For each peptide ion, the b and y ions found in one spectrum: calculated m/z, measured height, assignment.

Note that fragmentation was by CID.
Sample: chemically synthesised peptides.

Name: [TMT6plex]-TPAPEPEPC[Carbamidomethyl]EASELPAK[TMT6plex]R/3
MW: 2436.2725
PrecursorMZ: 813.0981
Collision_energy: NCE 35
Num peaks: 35
302.211 11 y3++
331.218 213 b1
350.737 32 y4++
407.279 106 y5++
428.271 21 b2
471.800 64 y6++
499.308 128 b3
515.316 64 y7++
532.377 21 y2
550.835 149 y8++
596.361 42 b4
603.414 96 y3
615.356 64 y9++
695.372 32 y10++
700.467 191 y4
725.403 351 b5
743.898 786 y11++
856.946 670 y13++
921.467 21 y14++
942.593 53 y6
951.498 266 b7
969.993 500 y15++
1005.512 64 y16++
1029.625 64 y7
1048.551 85 b8
1054.038 999 y17++
1100.662 64 y8
1132.088 138 b17++
1208.582 53 b9
1229.705 32 y9
1337.625 21 b10
1408.662 11 b11
1486.789 74 y11
1624.736 21 b13
1712.884 32 y13

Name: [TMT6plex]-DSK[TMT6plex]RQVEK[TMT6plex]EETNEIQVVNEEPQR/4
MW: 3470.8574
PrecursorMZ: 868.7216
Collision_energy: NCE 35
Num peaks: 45
345.197 30 b1
400.230 100 y3
473.298 20 b4++
529.273 70 y4
586.861 20 b6++
596.691 40 b9+++
639.705 120 b10+++
651.383 30 b7++
658.315 40 y5
673.388 10 b11+++
711.402 110 b12+++
754.416 370 b13+++
772.358 190 y6
778.389 40 y13++
789.487 20 b3
792.111 150 b14+++
830.011 80 b8++
834.797 999 b15+++
871.427 10 y7
894.533 10 b9++
895.133 40 y20+++
900.843 220 b17+++
938.857 100 b18+++
959.054 50 b10++
970.495 140 y8
981.871 130 b19+++
1009.578 20 b11++
1024.885 250 b20+++
1043.230 80 y22+++
1057.236 20 b21+++
1066.599 30 b12++
1086.061 30 y16++
1098.554 120 y9
1099.922 140 b22+++
1131.121 110 b13++
1172.715 10 b6
1187.663 110 b14++
1200.116 10 y18++
1211.638 30 y10
1251.692 70 b15++
1301.226 20 b16++
1301.758 20 b7
1340.680 10 y11
1350.760 10 b17++
1555.771 10 y13

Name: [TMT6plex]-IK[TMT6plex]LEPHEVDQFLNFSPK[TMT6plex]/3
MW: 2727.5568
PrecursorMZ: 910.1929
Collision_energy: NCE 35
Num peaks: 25
343.254 111 b1
376.276 666 y1
473.328 999 y2
560.361 666 y3
700.512 222 b2
702.934 333 b8++
707.429 555 y4
760.448 222 b9++
776.914 111 y11++
813.596 111 b3
821.472 888 y5
824.477 777 b10++
845.444 222 y12++
893.970 333 y13++
934.556 555 y6
942.639 777 b4
954.553 666 b12++
1011.575 666 b13++
1081.624 333 y7
1085.109 666 b14++
1128.625 444 b15++
1176.750 222 b6
1193.662 111 y16++
1209.683 333 y8
1324.710 222 y9

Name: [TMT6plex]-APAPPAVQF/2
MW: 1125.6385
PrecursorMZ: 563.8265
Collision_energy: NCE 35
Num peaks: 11
294.145 386 y2
301.207 68 b1
393.213 114 y3
398.260 114 b2
464.250 45 y4
469.297 704 b3
658.356 568 y6
734.440 341 b6
826.446 45 y8
833.508 999 b7
961.567 23 b8

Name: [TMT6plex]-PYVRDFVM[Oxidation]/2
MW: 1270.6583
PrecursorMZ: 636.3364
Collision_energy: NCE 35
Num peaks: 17
265.122 20 y2
373.232 60 b4++
412.190 40 y3
430.745 869 b5++
473.229 20 y7++
490.286 240 b2
504.279 280 b6++
527.217 10 y4
553.813 999 b7++
589.355 100 b3
683.318 50 y5
745.456 20 b4
782.387 50 y6
860.483 110 b5
945.450 30 y7
1007.551 50 b6
1106.620 110 b7

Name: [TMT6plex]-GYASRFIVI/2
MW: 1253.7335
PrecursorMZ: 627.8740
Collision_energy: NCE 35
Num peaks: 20
231.170 90 y2
287.192 80 b1
344.254 30 y3
367.732 20 y6++
382.716 400 b5++
450.255 110 b2
456.250 260 b6++
491.323 40 y4
512.792 649 b7++
521.292 350 b3
562.327 999 b8++
608.324 120 b4
647.424 30 y5
734.456 70 y6
764.425 50 b5
805.493 140 y7
911.494 80 b6
968.556 100 y8
1024.578 100 b7
1123.646 20 b8

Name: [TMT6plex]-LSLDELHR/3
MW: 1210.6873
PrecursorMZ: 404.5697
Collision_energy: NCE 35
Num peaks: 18
156.593 120 y2++
175.119 280 y1
213.135 270 y3++
277.656 220 y4++
312.178 999 y2
335.169 410 y5++
343.254 90 b1
391.711 30 y6++
425.262 709 y3
430.286 559 b2
435.227 20 y7++
519.295 210 b7++
543.370 659 b3
554.305 430 y4
658.397 849 b4
669.331 250 y5
787.440 559 b5
900.524 120 b6

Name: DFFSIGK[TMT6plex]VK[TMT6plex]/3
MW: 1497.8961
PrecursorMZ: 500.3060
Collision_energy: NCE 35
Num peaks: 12
263.103 60 b2
376.276 460 y1
410.171 140 b3
416.805 120 y3++
445.315 999 y4++
475.344 360 y2
512.787 260 b7++
545.373 400 y6++
562.321 420 b8++
610.287 120 b5
618.908 260 y7++
667.309 40 b6

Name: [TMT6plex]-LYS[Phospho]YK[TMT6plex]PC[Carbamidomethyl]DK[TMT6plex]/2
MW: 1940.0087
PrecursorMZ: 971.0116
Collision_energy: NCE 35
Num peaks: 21
343.254 60 b1
376.276 709 y1
491.303 50 y2
506.318 230 b2
553.326 20 y5++
597.322 30 b5++
634.857 40 y6++
645.849 20 b6++
651.333 30 y3
673.316 50 b3
718.356 30 y7++
725.864 30 b7++
748.386 999 y4
783.377 719 b8++
799.888 60 y8++
836.379 40 b4
1105.644 160 y5
1193.637 470 b5
1268.707 350 y6
1435.706 60 y7
1565.748 450 b8

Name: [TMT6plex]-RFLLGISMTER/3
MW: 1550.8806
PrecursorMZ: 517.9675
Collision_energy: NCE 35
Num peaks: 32
175.119 278 y1
193.639 67 b1++
267.173 55 b2++
304.162 33 y2
323.716 100 b3++
368.687 22 y6++
380.258 67 b4++
386.271 67 b1
397.197 11 y7++
405.209 166 y3
408.768 322 b5++
453.739 44 y8++
465.310 278 b6++
510.281 44 y9++
533.340 22 b2
536.250 178 y4
574.347 311 b8++
583.816 33 y10++
623.282 810 y5
624.870 566 b9++
646.424 55 b3
689.392 999 b10++
736.366 78 y6
759.508 89 b4
793.387 344 y7
816.529 133 b5
906.471 67 y8
929.613 55 b6
1016.645 55 b7
1019.555 22 y9
1147.686 22 b8
1166.624 11 y10

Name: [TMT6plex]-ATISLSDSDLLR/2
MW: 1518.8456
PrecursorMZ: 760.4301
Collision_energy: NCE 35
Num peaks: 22
288.203 20 y2
301.207 120 b1
401.287 609 y3
402.255 240 b2
403.206 30 y7++
515.339 190 b3
516.314 50 y4
602.371 180 b4
603.346 999 y5
715.455 190 b5
718.373 50 y6
802.487 90 b6
805.405 120 y7
917.514 969 b7
918.489 300 y8
1004.546 50 b8
1005.521 350 y9
1118.605 230 y10
1119.573 809 b9
1219.653 280 y11
1232.657 150 b10
1345.741 140 b11

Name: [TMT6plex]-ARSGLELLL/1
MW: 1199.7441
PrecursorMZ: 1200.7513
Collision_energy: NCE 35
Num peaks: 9
457.308 90 b2
544.340 20 b3
601.362 40 b4
714.446 150 b5
744.450 10 y7
843.489 999 b6
900.551 80 y8
956.573 250 b7
1069.657 619 b8